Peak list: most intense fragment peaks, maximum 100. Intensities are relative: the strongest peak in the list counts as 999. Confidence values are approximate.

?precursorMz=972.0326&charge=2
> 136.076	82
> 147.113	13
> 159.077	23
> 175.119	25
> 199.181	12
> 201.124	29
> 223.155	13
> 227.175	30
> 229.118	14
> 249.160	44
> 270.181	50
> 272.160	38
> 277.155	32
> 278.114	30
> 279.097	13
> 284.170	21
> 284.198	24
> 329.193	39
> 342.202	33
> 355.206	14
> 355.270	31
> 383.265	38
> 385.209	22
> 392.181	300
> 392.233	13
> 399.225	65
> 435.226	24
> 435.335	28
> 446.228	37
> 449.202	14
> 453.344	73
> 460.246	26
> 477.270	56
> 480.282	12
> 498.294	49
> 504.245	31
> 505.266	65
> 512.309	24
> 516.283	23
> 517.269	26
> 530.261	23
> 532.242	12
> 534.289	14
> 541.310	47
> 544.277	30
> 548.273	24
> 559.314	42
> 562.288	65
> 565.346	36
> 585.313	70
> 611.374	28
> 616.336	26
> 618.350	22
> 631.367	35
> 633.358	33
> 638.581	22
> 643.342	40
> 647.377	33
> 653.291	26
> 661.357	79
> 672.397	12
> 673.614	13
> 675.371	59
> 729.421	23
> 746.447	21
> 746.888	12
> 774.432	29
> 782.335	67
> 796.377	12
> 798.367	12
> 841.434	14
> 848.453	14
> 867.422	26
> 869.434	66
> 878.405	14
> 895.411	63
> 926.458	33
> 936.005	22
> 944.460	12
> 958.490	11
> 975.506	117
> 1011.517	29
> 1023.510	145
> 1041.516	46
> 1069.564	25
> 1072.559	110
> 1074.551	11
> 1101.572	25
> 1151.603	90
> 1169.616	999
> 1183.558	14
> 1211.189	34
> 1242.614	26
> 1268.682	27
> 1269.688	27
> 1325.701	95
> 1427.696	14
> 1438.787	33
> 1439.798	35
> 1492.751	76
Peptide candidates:
  LYDILGVPPGASENELKK: 99%
Error: +4.9 ppm
Matched intensity: 57%
Cleavages seen: 9 of 17
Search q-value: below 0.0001
Source protein: DnaJ homolog subfamily A member 2 (DNAJA2, O60884)
Location: 9-26
Observed mass: 1942.051 Da
Matched peaks: 147.113 (y1 +K), 975.506 (y9), 1072.559 (y10 +P), 1169.616 (y11 +P), 585.313 (y11++), 1268.682 (y12 +V), 1325.701 (y13 +G), 1438.787 (y14 +L), 277.155 (b2 +LY), 392.181 (b3 +D), 505.266 (b4 +I), 618.350 (b5 +L), 675.371 (b6 +G), 774.432 (b7 +V), 958.490 (y9-NH3), 1151.603 (y11-H2O), 249.160 (a2), 477.270 (a4), 647.377 (a6), 746.447 (a7), 159.077 (internal-AS), 199.181 (internal-IL-CO), 201.124 (internal-DI-CO), 227.175 (internal-IL), 229.118 (internal-DI), 270.181 (internal-LGV), 279.097 (internal-YD), 284.198 (internal-ILG), 342.202 (internal-DIL), 383.265 (internal-ILGV), 399.225 (internal-DILG), 136.076 (Y immonium), 1269.688 (y12 isotope), 1439.798 (y14 isotope)

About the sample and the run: Taxon: Homo sapiens. The sample: strain: HEK293T; material: cells; treatment: paclitaxel (mitotic arrest); time: mitosis; medium: DMEM with 10% fetal bovine serum; extract: anti-FLAG immunoprecipitation, in-gel digest. The peptides come from proteins digested with trypsin. Spectra from Q Exactive HF, fragmentation method HCD.